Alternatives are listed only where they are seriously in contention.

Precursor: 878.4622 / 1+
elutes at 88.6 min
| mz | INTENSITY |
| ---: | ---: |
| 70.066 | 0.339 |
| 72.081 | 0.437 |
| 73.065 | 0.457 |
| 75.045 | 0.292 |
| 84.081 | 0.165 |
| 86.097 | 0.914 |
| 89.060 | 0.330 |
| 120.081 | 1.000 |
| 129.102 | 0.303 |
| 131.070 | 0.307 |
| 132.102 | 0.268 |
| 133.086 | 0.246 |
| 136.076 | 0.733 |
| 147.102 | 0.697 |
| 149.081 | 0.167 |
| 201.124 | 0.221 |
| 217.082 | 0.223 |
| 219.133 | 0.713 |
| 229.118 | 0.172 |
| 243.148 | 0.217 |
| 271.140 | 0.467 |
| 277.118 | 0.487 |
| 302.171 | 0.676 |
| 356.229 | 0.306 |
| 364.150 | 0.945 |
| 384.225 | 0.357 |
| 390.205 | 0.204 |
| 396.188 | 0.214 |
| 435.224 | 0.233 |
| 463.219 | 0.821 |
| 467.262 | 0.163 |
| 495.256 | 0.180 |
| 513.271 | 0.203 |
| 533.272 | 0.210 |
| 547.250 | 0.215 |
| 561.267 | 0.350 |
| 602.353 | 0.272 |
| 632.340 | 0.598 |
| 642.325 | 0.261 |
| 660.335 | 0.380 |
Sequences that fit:
- FELGGGVSI, 99%
Mods: none; Molecular formula: C40H63N9O13; Monoisotopic mass: 877.4545 Da; Matched intensity: 43%; Backbone bonds with an ion: 5 of 8; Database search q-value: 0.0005; From protein: Elongator complex protein 3 (ELP3, Q9H9T3); Protein positions: 463-471; Taxon: Homo sapiens; Observed mass: 877.455 Da; Order not fixed by the main ion series: F1-E2
Peak assignments:
72.081 immonium V
86.097 immonium L/I
120.081 immonium F
132.102 y1
201.124 y2-H2O
219.133 y2
271.140 int(GGGV)
277.118 b2
390.205 b3
533.272 a6
561.267 b6
602.353 y7
632.340 a7
642.325 b7-H2O
660.335 b7

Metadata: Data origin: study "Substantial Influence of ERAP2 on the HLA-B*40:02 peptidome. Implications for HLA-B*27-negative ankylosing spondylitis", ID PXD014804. Species of origin: Homo sapiens. Experimental condition: strain: HMy2.C1R transfected with HLA-B*40:02; material: B lymphoblastoid cells; extract: HLA class I-bound peptides (W6/32 immunoaffinity, acid elution). The samples were not digested with a protease. Spectra were acquired by HCD fragmentation; the instrument was Q Exactive.